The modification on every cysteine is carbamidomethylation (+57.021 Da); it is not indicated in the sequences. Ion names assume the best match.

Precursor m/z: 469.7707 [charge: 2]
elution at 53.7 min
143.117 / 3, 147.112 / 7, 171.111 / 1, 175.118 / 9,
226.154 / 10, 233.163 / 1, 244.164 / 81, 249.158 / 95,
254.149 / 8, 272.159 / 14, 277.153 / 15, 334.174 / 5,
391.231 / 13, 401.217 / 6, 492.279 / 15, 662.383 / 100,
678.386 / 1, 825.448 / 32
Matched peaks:
662.383	y6
249.158	a2
244.164	y2
825.448	y7
277.153	b2
492.279	y4
272.159	internal-GIT
391.231	y3
226.154	y2-H2O
254.149	internal-GIT-H2O
147.112	y1
334.174	b3
143.117	internal-GI-CO
171.111	internal-GI
Top hit: LYGITFPK, probability 50% / IYGITFPK, probability 50%
Measured neutral mass: 937.527 Da

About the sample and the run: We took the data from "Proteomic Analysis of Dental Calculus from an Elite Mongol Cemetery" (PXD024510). Sample details: organism: Homo sapiens; material: dental calculus (archaeological); extract: SP3 protein extraction, trypsin digest. The protein sample was treated with trypsin for digestion. Analysis was carried out on Q Exactive.